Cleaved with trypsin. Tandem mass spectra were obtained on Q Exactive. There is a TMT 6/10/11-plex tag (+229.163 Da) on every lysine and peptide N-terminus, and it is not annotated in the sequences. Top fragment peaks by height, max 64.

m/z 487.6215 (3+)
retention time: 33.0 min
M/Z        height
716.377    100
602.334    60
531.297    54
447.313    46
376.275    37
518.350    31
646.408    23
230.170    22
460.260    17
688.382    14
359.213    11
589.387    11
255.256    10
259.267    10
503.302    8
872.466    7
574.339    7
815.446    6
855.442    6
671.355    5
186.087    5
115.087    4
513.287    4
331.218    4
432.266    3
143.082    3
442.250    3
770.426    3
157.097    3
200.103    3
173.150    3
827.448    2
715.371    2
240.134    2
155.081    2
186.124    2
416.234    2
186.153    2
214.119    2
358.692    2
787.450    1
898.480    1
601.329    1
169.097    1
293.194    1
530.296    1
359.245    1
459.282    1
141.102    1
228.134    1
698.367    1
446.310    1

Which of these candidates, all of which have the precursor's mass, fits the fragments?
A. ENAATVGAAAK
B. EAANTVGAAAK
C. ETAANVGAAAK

(C)

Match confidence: 99%
Peaks accounted for:
* 716.377 = b(5)
* 602.334 = b(4)
* 531.297 = b(3)
* 447.313 = y(2)
* 376.275 = y(1)
* 518.350 = y(3)
* 646.408 = y(5)
* 230.170 = tag ion
* 460.260 = b(2)
* 688.382 = a(5)
* 359.213 = b(1)
* 589.387 = y(4)
* 503.302 = a(3)
* 872.466 = b(7)
* 574.339 = a(4)
* 815.446 = b(6)
* 855.442 = b(7)-NH3
* 186.087 = int AN
* 115.087 = int AA-CO
* 513.287 = b(3)-H2O
* 331.218 = a(1)
* 432.266 = a(2)
* 143.082 = int AA
* 442.250 = b(2)-H2O
* 157.097 = int VG
* 200.103 = int GAA
* 186.124 = int NV-CO
* 214.119 = int NV
* 787.450 = a(6)
* 359.245 = y(1)-NH3
* 228.134 = int VGA
* 698.367 = b(5)-H2O